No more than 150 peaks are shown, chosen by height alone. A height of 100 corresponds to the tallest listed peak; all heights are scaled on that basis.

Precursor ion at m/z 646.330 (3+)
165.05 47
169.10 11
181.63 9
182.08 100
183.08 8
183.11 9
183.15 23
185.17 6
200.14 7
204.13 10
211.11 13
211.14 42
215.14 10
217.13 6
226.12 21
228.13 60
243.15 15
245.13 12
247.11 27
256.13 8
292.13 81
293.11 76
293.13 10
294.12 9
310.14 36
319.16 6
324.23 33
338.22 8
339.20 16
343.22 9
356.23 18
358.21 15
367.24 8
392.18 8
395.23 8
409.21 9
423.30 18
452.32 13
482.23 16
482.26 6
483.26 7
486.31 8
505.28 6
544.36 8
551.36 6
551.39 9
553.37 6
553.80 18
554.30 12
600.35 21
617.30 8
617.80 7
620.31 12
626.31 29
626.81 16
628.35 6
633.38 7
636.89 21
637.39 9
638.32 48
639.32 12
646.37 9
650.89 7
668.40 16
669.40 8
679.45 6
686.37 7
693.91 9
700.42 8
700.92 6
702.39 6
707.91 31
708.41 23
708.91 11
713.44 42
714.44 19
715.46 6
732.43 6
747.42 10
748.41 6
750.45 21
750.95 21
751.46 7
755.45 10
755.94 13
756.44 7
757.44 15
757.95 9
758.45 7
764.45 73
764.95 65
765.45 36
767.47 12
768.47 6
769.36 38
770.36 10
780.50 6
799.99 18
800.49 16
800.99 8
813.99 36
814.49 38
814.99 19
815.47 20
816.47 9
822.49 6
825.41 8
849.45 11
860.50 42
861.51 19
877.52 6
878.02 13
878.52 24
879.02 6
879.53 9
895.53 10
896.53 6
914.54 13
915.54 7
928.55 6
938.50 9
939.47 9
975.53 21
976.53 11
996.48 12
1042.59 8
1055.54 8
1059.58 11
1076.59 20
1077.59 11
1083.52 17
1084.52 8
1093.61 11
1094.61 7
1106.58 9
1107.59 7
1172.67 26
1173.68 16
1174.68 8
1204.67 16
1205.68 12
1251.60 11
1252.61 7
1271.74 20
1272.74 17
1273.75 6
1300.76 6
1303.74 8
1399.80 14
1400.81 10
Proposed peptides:
* ELGLSSVPASGGLMGVYDGK (confidence 90%)
Modifications: none
Chemical formula: C84H137N21O29S
Bond coverage: 9 of 19
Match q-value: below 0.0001
Order not fixed by the main ion series: E1-V7, P8-A9, G15-V16, G19-K20
What each peak is: 204.13 y2, 215.14 a2, 319.16 y3, 395.23 b4-H2O, 482.23 y4, 482.26 b5-H2O, 617.30 y13-H2O^2, 617.80 y13-H2O^2 isotope, 620.31 y6-H2O, 626.31 y13^2, 626.81 y13^2 isotope, 638.32 y6, 639.32 y6 isotope, 686.37 b7, 769.36 y7, 770.36 y7 isotope, 996.48 y10, 1055.54 b12, 1083.52 y11, 1084.52 y11 isotope, 1251.60 y13, 1252.61 y13 isotope

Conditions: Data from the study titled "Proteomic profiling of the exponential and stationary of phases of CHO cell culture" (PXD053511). Sample origin: Cricetulus griseus. Recorded for this sample: strain: CHO-K1GS (non-antibody producing); material: cell pellet; medium: CD FortiCHO with 4 mM L-glutamine; treatment: cycloheximide before harvest; dose: 100 µg/ml for 5 min; time: 96 h (exponential phase). Cleavage enzyme: trypsin. Precursors were fragmented using HCD; instrument: Orbitrap Eclipse.